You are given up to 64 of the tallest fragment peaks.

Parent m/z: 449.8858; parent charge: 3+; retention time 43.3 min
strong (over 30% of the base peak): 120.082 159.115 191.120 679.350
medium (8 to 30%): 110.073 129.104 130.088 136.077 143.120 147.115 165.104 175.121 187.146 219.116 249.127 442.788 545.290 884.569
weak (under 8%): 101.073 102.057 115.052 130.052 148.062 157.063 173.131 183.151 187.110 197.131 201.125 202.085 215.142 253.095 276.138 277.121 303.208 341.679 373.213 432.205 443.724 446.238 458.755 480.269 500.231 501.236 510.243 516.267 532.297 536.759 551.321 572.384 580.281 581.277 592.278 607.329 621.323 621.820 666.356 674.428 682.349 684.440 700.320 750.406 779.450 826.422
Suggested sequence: FQADGFHPSWR
P(correct): 99%
Alternatives: none close
Matched intensity: 33% | Bonds covered: 6 of 10
What each peak is: 175.121 -> y1+ +R, 545.290 -> y4+ +PSW, 682.349 -> y5+ +H, 341.679 -> y5++, 443.724 -> y7++ +GF, 501.236 -> y8++ +D, 536.759 -> y9++ +A, 276.138 -> b2+ +FQ, 592.278 -> y10-NH3++, 101.073 -> immonium Q, 110.073 -> immonium H, 120.082 -> immonium F

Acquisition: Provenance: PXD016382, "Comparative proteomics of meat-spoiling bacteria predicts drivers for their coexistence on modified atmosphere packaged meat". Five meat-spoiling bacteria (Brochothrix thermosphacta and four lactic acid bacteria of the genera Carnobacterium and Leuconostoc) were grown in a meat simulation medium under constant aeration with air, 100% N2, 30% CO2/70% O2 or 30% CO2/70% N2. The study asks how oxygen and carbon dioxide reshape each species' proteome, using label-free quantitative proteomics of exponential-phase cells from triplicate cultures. Experimental condition: material: bacterial cells; medium: meat simulation medium; time: exponential growth phase. For digestion, trypsin was used. The instrument in this experiment was Q Exactive HF-X; ions were fragmented by HCD.